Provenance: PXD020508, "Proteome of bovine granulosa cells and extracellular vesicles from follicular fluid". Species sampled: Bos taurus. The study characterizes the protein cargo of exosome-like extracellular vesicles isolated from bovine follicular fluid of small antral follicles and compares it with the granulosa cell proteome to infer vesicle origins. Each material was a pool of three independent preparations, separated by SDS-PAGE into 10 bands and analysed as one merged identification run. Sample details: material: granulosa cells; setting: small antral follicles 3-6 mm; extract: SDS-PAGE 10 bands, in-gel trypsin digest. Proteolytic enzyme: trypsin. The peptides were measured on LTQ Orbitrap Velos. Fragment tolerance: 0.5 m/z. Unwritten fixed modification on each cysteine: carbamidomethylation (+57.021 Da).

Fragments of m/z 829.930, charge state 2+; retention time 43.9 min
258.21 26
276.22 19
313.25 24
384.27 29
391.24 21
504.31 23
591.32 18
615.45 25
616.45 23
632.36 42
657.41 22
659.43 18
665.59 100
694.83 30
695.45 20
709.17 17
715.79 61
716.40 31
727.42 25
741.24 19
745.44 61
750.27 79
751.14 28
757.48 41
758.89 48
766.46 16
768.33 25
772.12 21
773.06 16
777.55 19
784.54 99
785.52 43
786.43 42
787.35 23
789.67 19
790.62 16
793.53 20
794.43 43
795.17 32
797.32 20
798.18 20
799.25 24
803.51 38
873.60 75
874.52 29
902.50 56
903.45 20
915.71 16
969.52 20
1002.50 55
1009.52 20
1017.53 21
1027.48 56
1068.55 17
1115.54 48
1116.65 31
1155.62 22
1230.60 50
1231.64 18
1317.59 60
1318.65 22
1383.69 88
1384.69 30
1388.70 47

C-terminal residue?
Lysine, K.

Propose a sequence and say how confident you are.
AAQASDLEKIQLDEK [99%]

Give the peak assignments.
258.21: y2-H2O
276.22: y2
391.24: y3
504.31: y4
632.36: y5
657.41: b7
659.43: y11^2
694.83: y12^2
727.42: y6-H2O
745.44: y6
758.89: y13^2
768.33: b8-H2O
794.43: y14^2
873.60: y7
874.52: y7 iso1
1002.50: y8
1009.52: b10-H2O
1027.48: b10
1115.54: y9
1116.65: y9 iso1
1155.62: b11
1230.60: y10
1231.64: y10 iso1
1317.59: y11
1318.65: y11 iso1
1383.69: b13
1384.69: b13 iso1
1388.70: y12

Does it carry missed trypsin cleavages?
Yes; the enzyme missed 1, after K9.

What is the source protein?
Transaldolase (TALDO1, Q2TBL6), residues 278 to 292.

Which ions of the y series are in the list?
y2, y3, y4, y5, y6, y7, y8, y9, y10, y11, y12, y13 and y14.

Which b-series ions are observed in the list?
b7, b10, b11 and b13.